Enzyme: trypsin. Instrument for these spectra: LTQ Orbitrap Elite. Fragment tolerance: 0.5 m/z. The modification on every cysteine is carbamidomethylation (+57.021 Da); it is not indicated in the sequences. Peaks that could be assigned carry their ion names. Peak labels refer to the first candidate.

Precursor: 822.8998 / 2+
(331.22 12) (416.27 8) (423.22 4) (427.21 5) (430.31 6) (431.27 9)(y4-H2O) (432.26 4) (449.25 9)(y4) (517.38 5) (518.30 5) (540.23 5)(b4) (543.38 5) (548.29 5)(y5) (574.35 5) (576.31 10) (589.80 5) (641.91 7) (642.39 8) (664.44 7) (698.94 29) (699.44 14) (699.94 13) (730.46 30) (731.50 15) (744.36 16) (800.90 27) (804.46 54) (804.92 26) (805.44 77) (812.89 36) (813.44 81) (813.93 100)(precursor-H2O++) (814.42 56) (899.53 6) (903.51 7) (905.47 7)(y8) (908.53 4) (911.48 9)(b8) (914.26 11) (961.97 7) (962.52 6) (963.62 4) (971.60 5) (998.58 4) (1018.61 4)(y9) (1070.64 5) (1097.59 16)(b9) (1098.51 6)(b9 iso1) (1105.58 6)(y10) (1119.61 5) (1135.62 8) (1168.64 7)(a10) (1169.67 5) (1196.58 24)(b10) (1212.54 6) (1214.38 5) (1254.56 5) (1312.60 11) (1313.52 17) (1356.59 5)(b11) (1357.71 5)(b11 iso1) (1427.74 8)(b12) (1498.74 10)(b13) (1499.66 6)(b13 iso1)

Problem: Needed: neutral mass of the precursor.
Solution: It comes to 1643.785 Da, via (m/z − 1.00728) × 2.

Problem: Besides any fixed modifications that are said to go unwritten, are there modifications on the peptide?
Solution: Nope.

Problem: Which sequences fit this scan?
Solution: YRGYSLGNWVCAAK (very high)

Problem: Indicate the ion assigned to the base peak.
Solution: For m/z 813.93, the assignment is precursor-H2O++: the whole peptide after loss of water.

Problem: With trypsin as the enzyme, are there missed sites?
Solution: The count is 1, after R2.

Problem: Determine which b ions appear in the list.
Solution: b4, b8, b9, b10, b11, b12 and b13.

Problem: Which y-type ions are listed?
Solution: y4, y5, y8, y9 and y10.